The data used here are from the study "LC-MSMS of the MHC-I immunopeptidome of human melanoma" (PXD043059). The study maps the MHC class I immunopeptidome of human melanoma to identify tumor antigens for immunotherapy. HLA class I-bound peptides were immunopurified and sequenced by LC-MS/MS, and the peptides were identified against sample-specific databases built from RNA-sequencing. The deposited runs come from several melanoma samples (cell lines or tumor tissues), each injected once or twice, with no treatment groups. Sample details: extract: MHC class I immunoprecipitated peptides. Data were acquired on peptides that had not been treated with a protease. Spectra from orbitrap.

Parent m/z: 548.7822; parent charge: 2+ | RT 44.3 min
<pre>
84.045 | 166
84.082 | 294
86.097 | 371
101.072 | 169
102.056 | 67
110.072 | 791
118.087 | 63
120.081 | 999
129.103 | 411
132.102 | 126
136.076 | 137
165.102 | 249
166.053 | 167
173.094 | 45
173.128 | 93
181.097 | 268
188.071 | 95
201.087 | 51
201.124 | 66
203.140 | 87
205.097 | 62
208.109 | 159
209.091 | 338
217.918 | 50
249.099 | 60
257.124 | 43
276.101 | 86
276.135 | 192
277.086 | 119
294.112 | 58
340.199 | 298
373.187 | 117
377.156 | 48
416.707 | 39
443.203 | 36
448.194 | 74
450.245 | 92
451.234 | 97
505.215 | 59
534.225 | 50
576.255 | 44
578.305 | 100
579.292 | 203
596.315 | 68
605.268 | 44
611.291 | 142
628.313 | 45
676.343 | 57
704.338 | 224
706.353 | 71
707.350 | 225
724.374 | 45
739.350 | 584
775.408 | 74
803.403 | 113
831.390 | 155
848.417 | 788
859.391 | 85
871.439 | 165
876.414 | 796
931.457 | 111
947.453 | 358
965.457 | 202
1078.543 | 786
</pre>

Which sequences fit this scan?
QPFQQQHAL, probability 99%

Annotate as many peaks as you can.
Q-NH3 immonium 84.045
L/I immonium 86.097
a1 101.072
H immonium 110.072
F immonium 120.081
y1 132.102
y2 203.140
b2-H2O 208.109
b2-NH3 209.091
int QQ 257.124
int FQ 276.135
y3 340.199
b3 373.187
y4-H2O 450.245
y4-NH3 451.234
y5-NH3 579.292
y5 596.315
b5-H2O 611.291
y6-NH3 707.350
y6 724.374
b6-H2O 739.350
y7 871.439
b7-H2O 876.414
b8-H2O 947.453
b8 965.457

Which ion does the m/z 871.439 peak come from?
The m/z 871.439 peak is y7, meaning the last 7 residues (FQQQHAL), charge 1+.

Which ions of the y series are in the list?
y1, y2, y3, y5, y6 and y7.